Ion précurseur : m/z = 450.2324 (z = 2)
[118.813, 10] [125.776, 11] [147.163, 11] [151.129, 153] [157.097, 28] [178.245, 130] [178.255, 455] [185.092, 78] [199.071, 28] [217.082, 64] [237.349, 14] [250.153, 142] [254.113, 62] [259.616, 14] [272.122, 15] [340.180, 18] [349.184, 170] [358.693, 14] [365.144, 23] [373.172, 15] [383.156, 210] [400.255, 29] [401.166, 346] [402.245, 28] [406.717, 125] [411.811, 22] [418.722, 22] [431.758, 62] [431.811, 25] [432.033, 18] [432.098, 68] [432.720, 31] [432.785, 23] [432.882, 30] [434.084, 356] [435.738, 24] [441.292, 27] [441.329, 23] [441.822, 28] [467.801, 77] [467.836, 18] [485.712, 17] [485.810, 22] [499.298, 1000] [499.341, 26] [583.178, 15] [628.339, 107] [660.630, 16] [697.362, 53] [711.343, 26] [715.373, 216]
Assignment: SPSEPGRAV, probability 99%
Mods: none; Bond coverage: 6 of 8; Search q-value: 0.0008; Precursor neutral mass: 898.450 Da; Residues the ladder does not order: G6-R7, A8-V9
Peak labels:
499.298	y5
401.166	b4
715.373	y7
383.156	b4-H2O
349.184	y7-H2O^2
250.153	y5^2
406.717	y8^2
628.339	y6
185.092	b2
217.082	int SE
254.113	b3-H2O
697.362	y7-H2O
402.245	y4
157.097	a2
199.071	int SE-H2O
711.343	b7
373.172	a4
272.122	b3

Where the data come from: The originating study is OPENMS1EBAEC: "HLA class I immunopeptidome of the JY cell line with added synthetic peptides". Species: Homo sapiens. Recorded for this sample: strain: JY cell line. The peptides were analyzed without enzymatic digestion. Method used for fragmentation: CID.